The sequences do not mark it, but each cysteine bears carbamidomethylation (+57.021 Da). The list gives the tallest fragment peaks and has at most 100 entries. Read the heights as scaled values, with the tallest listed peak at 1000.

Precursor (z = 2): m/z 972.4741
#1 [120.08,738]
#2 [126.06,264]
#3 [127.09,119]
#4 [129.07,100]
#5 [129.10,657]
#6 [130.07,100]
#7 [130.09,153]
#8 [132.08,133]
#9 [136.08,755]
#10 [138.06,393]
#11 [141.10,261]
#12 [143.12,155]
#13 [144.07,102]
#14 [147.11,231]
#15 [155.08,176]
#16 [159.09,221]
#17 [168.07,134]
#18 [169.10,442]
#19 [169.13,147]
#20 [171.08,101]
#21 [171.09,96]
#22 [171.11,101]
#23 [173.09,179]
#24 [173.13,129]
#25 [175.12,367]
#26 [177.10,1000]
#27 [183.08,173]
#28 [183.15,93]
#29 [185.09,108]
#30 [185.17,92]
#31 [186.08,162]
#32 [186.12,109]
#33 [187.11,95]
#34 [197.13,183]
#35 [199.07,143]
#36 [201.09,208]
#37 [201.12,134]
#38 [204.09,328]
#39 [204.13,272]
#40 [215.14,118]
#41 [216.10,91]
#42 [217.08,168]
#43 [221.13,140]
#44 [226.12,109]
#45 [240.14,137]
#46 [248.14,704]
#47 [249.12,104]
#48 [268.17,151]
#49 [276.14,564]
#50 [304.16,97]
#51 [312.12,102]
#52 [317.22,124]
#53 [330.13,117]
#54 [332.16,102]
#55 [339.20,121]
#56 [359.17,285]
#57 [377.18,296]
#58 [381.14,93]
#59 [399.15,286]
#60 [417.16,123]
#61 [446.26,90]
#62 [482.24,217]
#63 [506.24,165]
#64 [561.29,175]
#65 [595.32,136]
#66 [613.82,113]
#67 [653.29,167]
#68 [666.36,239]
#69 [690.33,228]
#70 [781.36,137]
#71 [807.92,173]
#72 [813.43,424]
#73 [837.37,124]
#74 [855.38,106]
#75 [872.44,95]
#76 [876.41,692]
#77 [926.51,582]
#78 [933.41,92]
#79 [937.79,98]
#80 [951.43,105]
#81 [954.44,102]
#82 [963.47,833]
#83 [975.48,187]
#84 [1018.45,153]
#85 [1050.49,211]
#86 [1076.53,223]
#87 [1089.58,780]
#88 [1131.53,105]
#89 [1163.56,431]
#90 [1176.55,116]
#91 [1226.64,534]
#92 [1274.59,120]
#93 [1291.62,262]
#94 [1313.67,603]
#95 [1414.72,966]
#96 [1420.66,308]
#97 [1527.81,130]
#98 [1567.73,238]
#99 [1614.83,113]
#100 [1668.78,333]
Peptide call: EAESITSHYLFALGSYR
Probability correct: 0.99
PTMs: none
Chemical formula: C88H130N22O28
Precursor error: -4.5 ppm
Matched intensity: 43%
Bond coverage: 13 of 16
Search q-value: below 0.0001
Protein: ER lumen protein-retaining receptor (692878, Q2F604)
Location: 143-159
Fragment ions:
| m/z | ion |
|---|---|
| 175.12 | y1 +R |
| 482.24 | y4 +GSY |
| 595.32 | y5 +L |
| 666.36 | y6 +A |
| 813.43 | y7 +F |
| 926.51 | y8 +L |
| 1089.58 | y9 +Y |
| 1226.64 | y10 +H |
| 613.82 | y10 2+ |
| 1313.67 | y11 +S |
| 1414.72 | y12 +T |
| 1527.81 | y13 +I |
| 1614.83 | y14 +S |
| 807.92 | y14 2+ |
| 872.44 | y15 2+ +E |
| 201.09 | b2 +EA |
| 330.13 | b3 +E |
| 417.16 | b4 +S |
| 855.38 | b8 |
| 1018.45 | b9 +Y |
| 1131.53 | b10 +L |
| 183.08 | b2-H2O |
| 312.12 | b3-H2O |
| 399.15 | b4-H2O |
| 837.37 | b8-H2O |
| 876.41 | b16-H2O 2+ |
| 173.09 | a2 |
| 143.12 | int(LG-CO) |
| 171.11 | int(LG) |
| 173.13 | int(SI-CO) |
| 197.13 | int(IT-H2O) |
| 199.07 | int(ES-H2O) |
| 201.12 | int(SI) |
| 215.14 | int(IT) |
| 217.08 | int(ES) |
| 120.08 | imm. F |
| 136.08 | imm. Y |

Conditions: The analysed material came from Bombyx mori. Conditions of this sample: extract: HILIC glycopeptide enrichment, trypsin in-solution digest. The protease here was trypsin. Run on Q Exactive HF, fragmented with HCD.